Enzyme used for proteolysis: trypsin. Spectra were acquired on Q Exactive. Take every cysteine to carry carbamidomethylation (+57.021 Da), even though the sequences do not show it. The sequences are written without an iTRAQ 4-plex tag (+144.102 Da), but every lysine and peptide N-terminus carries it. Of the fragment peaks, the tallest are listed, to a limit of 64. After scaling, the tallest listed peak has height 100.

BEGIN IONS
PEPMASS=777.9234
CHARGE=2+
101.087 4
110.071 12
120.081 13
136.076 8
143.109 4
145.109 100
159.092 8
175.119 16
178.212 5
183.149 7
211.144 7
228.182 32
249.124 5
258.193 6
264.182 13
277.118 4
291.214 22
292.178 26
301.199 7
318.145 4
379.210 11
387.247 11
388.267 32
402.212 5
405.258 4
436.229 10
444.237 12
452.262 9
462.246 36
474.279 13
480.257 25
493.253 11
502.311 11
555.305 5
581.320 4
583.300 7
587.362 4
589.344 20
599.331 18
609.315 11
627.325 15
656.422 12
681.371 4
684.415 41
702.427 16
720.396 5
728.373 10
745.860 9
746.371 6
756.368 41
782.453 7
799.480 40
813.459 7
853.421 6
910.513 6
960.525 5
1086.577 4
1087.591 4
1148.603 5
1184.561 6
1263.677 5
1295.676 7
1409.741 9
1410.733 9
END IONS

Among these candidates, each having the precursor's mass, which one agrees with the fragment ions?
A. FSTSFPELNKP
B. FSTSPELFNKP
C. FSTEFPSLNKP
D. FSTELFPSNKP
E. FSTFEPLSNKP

Answer: E
The b and y ions that match come to 7 for A, 7 for B, 11 for C, 8 for D and 13 for E.

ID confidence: 99%
Assignments: 388.267 (y2); 502.311 (y3); 589.344 (y4); 702.427 (y5); 799.480 (y6); 1263.677 (y10); 292.178 (b1); 379.210 (b2); 480.257 (b3); 627.325 (b4); 756.368 (b5); 853.421 (b6); 720.396 (b10++); 684.415 (y5-H2O); 782.453 (y6-NH3); 910.513 (y7-H2O); 462.246 (b3-H2O); 609.315 (b4-H2O); 264.182 (a1); 452.262 (a3); 599.331 (a4); 728.373 (a5); 183.149 (int(PL-CO)); 211.144 (int(PL)); 249.124 (int(TF)); 277.118 (int(FE)); 387.247 (int(NK)); 474.279 (int(SNK)); 587.362 (int(LSNK)); 120.081 (immonium F); 145.109 (intact tag)